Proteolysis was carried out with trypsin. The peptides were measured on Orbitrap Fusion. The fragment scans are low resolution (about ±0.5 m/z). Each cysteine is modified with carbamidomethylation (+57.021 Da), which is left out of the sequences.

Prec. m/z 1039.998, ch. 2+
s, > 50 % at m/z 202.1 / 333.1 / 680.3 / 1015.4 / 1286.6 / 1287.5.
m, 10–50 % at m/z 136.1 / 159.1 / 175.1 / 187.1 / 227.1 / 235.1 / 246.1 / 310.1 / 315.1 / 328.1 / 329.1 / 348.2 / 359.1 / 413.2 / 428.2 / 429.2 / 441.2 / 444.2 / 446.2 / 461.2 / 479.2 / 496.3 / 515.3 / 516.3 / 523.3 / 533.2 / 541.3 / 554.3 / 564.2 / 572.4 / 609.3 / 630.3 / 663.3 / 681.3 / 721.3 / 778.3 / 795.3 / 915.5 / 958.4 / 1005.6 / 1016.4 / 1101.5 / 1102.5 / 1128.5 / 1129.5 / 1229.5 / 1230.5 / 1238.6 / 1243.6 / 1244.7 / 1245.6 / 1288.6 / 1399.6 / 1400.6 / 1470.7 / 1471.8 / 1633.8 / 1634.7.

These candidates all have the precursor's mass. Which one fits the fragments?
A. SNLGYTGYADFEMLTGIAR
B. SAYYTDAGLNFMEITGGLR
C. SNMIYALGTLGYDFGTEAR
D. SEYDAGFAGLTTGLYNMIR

C: SNMIYALGTLGYDFGTEAR. The b and y ions that match come to 6 for A, 2 for B, 17 for C and 3 for D.

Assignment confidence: 99%
What each peak is:
ion	m/z
Imm-Y	136.1
y1	175.1
b2	202.1
y2	246.1
b3-H2O	315.1
b3	333.1
b4-H2O	428.2
b4	446.2
y5-H2O	515.3
y5	533.2
b5	609.3
b6-NH3 or y6-NH3	663.3
y6 or b6	680.3
y7-NH3	778.3
y7	795.3
y8	958.4
y9	1015.4
y9 isotope	1016.4
y10	1128.5
y10 isotope	1129.5
y11	1229.5
y11 isotope	1230.5
y12	1286.6
y12 isotope	1287.5
y13	1399.6
y13 isotope	1400.6
y14	1470.7
y14 isotope	1471.8
y15	1633.8
y15 isotope	1634.7